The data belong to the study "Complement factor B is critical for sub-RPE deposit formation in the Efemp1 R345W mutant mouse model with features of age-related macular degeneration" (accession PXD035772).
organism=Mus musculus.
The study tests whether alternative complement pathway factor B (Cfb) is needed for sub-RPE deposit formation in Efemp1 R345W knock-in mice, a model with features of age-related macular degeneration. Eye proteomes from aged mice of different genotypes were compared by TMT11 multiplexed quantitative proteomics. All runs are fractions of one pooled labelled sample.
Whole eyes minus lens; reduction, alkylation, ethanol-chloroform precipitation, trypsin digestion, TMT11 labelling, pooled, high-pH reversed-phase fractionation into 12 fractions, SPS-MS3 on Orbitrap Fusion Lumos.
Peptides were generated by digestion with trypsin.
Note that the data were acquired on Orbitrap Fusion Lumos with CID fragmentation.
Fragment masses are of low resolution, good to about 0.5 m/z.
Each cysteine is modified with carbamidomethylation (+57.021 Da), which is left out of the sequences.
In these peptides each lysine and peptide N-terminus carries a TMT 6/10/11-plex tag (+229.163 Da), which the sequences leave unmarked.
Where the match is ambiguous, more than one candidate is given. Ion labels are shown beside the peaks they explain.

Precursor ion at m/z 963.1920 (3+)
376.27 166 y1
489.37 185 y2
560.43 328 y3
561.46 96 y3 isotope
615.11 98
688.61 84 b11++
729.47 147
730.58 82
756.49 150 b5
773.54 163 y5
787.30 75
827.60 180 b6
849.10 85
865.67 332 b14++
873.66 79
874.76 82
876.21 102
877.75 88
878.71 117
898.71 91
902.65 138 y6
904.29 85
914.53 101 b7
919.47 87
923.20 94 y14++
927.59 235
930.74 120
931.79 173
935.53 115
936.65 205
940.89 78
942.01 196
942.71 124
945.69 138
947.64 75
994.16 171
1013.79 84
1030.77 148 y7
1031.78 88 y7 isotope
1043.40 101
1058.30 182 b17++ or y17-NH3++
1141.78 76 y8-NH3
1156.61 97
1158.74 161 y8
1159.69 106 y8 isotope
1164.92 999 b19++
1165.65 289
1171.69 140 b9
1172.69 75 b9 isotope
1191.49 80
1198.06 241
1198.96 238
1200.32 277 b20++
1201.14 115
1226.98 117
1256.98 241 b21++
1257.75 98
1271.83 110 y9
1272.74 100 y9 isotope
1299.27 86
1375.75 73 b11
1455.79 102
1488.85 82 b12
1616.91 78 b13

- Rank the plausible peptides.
  VADQIASEQGM(+15.99)LQLQQENVALK
Reliability: 0.99
Competing matches: nothing close

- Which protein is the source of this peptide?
  Golgin subfamily A member 1 (Golga1, Q9CW79), residues 427 to 448.

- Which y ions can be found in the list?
  y1, y2, y3, y5, y6, y7, y8, y9 and y14.